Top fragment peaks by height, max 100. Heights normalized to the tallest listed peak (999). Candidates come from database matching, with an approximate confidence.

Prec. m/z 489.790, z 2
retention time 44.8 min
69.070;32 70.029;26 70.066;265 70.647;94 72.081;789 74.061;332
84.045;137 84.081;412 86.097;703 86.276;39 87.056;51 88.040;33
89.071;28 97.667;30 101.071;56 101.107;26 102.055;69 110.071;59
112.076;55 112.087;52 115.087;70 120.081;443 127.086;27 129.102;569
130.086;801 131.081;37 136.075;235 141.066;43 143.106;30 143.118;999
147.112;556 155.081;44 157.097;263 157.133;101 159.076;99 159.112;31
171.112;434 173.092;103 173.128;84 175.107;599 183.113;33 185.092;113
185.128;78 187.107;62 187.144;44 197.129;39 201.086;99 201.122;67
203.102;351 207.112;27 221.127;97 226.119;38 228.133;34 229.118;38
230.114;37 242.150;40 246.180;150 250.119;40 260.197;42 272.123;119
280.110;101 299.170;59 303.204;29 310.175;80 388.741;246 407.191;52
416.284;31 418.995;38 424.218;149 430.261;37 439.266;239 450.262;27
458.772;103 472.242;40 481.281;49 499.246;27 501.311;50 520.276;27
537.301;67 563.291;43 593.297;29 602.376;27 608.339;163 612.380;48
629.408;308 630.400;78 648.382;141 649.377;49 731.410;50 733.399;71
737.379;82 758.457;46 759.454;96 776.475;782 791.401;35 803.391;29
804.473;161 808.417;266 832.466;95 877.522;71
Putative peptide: TTFGRLGVK
Probability: 80%
Other possibilities: TTFGRIGVK, 20%
Neutral mass: 977.565 Da
Matched peaks (top candidate):
int LG-CO 143.118
y1-NH3 130.086
V immonium 72.081
y7 776.475
L/I immonium 86.097
a2 175.107
y1-H2O 129.102
y1 147.112
F immonium 120.081
int LG 171.112
K-NH3 immonium 84.081
b2 203.102
a1 74.061
y6 629.408
int GV 157.097
y7 2+ 388.741
y8 2+ 439.266
a8 804.473
y2 246.180
b2-H2O 185.092
y7-NH3 759.454
b8 832.466
b7 733.399
y8 877.522
R-NH3 immonium 112.087
b4 407.191
parent-NH3 2+ 481.281
y6-NH3 612.380
b5 563.291
y8-H2O 2+ 430.261
y4 416.284
y3 303.204
K immonium 101.107

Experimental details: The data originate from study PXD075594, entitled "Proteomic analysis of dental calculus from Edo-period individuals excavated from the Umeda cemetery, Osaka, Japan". Sample details: organism: Homo sapiens; material: dental calculus (archaeological). Proteins were digested with trypsin. Instrument and fragmentation method: Q Exactive Plus, HCD.